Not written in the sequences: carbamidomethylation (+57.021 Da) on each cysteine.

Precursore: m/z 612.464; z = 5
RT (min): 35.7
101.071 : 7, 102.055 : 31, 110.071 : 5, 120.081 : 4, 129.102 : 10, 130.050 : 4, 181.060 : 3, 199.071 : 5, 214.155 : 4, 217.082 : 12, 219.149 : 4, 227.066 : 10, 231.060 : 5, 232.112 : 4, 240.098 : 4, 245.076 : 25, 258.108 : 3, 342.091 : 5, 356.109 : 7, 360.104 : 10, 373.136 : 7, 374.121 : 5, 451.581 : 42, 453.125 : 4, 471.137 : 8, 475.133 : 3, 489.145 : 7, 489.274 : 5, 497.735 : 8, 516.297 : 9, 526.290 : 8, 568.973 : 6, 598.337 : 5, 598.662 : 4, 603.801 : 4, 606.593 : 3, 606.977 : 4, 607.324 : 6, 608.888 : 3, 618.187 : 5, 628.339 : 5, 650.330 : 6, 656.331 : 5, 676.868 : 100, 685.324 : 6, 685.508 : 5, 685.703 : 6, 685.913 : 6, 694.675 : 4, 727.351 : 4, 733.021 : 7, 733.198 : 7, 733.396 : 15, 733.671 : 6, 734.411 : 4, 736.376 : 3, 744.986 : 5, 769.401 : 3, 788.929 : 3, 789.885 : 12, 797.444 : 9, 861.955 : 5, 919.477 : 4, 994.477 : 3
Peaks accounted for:
- y9++, 516.297
- y11++, 628.339
- y12++, 676.868
- y12+++, 451.581
- y13+++, 489.274
- y14++, 797.444
- y15++, 861.955
- y16++, 919.477
- y17+++, 656.331
- y18+++, 694.675
- y19+++, 733.021
- b2+, 245.076
- b3+, 374.121
- b4+, 489.145
- b5+, 618.187
- y1-H2O+, 129.102
- y14-NH3++, 788.929
- b2-H2O+, 227.066
- b3-H2O+, 356.109
- b4-H2O+, 471.137
- a1+, 102.055
- a2+, 217.082
- internal DD, 231.060
- internal EQ-H2O, 240.098
- internal EQ, 258.108
- internal DED-H2O, 342.091
- internal DED, 360.104
- internal DEQ, 373.136
- internal DEDD, 475.133
- imm(Q), 101.071
- imm(H), 110.071
Best candidate: EDEDEDEDDEDEQIPSHPPRRPSHGK
Est. probability: 99%
Next best: none found
Modifications: none
Molecular formula: C123H184N38O54
Intensity explained: 68%
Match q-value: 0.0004
Precursor neutral mass: 3057.284 Da
Order not fixed by the main ion series: E1-D2, D6-E7, S16-H17, P18-K26

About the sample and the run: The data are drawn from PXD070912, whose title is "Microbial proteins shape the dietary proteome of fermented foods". Sample conditions: material: tempeh; extract: SDS lysate, S-Trap tryptic peptides. Digest: trypsin. Spectra from Orbitrap Exploris 480, fragmentation method HCD.